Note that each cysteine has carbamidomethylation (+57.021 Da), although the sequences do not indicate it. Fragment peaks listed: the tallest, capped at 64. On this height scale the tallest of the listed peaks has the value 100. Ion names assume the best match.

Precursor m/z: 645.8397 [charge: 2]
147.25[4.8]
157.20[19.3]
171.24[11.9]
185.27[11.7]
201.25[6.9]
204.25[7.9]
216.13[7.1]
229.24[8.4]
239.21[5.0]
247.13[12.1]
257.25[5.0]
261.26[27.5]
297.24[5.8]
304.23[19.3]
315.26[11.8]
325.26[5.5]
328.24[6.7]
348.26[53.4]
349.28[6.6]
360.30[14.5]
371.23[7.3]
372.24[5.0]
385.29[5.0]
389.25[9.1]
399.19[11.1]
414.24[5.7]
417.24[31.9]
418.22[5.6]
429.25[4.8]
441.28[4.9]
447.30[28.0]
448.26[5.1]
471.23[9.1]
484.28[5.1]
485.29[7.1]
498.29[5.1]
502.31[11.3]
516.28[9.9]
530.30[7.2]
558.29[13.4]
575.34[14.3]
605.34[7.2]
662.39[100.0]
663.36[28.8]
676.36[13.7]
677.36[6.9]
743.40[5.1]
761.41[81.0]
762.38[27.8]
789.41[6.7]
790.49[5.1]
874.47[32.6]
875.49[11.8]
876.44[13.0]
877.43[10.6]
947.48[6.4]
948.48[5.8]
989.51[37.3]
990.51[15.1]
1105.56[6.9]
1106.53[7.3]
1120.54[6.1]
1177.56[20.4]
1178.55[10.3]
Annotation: 147.25 (y1 +K), 204.25 (y2 +G), 261.26 (y3 +G), 348.26 (y4 +S), 447.30 (y5 +V), 575.34 (y6 +Q), 662.39 (y7 +S), 761.41 (y8 +V), 874.47 (y9 +L), 989.51 (y10 +D), 1120.54 (y11 +M), 1177.56 (y12 +G), 171.24 (b2 +LG), 417.24 (b4 +MD), 530.30 (b5 +L), 429.25 (y5-H2O), 558.29 (y6-NH3), 743.40 (y8-H2O), 399.19 (b4-H2O), 389.25 (a4), 502.31 (a5), 418.22 (b4 M+1), 448.26 (y5 M+1), 663.36 (y7 M+1), 762.38 (y8 M+1), 875.49 (y9 M+1), 990.51 (y10 M+1), 1178.55 (y12 M+1)
First choice: LGMDLVSQVSGGK
Est. probability: 99%
PTMs: none; Formula: C54H95N15O19S; Cleavages seen: 12 of 12; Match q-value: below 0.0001; Protein: UspA (Tery_4503, Q10W85); Residues: 159-171; Measured neutral mass: 1289.665 Da; Order taken from the database: none

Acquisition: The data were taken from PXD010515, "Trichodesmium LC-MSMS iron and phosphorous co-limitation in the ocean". Sample from Trichodesmium erythraeum IMS101. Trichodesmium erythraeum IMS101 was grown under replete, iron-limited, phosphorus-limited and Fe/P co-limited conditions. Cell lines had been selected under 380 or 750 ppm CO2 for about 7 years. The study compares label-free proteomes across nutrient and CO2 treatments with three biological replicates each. Sample conditions: strain: IMS101. enzyme=trypsin. Data acquired on Orbitrap Fusion. Fragment tolerance: 0.5 m/z.